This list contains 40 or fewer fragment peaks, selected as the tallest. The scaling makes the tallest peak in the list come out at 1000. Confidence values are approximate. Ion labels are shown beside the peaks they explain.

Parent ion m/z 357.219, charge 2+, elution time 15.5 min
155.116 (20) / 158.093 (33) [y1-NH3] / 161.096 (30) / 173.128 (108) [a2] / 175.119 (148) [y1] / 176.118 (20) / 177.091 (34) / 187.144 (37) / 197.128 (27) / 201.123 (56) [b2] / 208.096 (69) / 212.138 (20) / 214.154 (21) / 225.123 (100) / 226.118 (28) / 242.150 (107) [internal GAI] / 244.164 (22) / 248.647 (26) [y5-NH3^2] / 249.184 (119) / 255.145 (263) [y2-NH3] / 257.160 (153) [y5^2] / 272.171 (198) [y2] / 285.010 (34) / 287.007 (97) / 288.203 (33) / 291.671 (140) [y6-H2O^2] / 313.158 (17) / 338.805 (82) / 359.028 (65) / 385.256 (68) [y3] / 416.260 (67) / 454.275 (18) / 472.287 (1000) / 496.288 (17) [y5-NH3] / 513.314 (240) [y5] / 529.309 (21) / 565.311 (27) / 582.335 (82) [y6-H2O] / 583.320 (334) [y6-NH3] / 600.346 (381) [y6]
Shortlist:
1. LSGAIPR - 0.95
Molecular formula: C31H56N10O9
Monoisotopic mass: 712.4232 Da
Share of listed intensity explained: 54%
Bonds covered: 5 of 6

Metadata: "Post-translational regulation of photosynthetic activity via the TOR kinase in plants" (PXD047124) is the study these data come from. The sample was sourced from Nicotiana benthamiana. Sample conditions: material: leaf; treatment: biotin labelling; time: 2 h; extract: streptavidin enrichment of biotinylated proteins. The enzyme used for digestion was trypsin. For these measurements the instrument was Q Exactive and fragmentation was done by HCD.